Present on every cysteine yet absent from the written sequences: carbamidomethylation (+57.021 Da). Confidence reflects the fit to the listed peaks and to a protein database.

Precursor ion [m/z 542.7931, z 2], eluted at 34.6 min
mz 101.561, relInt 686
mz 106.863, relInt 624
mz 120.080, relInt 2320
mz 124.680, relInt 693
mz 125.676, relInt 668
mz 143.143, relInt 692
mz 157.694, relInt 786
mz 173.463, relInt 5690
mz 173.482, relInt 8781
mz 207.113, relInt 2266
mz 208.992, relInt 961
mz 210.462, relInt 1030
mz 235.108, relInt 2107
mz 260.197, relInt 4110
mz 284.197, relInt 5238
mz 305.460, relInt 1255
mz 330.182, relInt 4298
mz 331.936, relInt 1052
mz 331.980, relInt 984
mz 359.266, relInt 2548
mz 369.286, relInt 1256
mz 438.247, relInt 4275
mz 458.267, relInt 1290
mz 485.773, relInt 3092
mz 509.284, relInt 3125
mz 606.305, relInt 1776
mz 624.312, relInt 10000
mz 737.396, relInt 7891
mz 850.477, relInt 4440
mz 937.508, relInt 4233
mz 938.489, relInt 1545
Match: FSLLDAPGHK
Confidence in the match: very high, 99%
Elemental formula: C50H77N13O14
Calculated mass: 1083.5713 Da
Precursor error: +0.3 ppm
Explained intensity: 52%
Backbone bonds with an ion: 6 of 9
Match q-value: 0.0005
Source protein: Eukaryotic peptide chain release factor GTP-binding subunit (sup35, B6JYN0)
Location: 319-328
Organism: Schizosaccharomyces japonicus
Neutral mass: 1083.572 Da
Order taken from the database: P7-K10
Peak labels:
ion	m/z
imm F	120.080
a2	207.113
b2	235.108
b3-H2O	330.182
y4	438.247
y5	509.284
y6-H2O	606.305
y6	624.312
y7	737.396
y8	850.477
y9	937.508

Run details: The sample analysed here came from Schizosaccharomyces japonicus. Sample details: material: vegetative cells; genotype: parental strain (untagged); treatment: no bait (parental control); extract: streptavidin enrichment of biotinylated proteins. Peptides were produced with trypsin as the protease. The mass spectrometer used was Orbitrap Fusion, with HCD as the fragmentation method.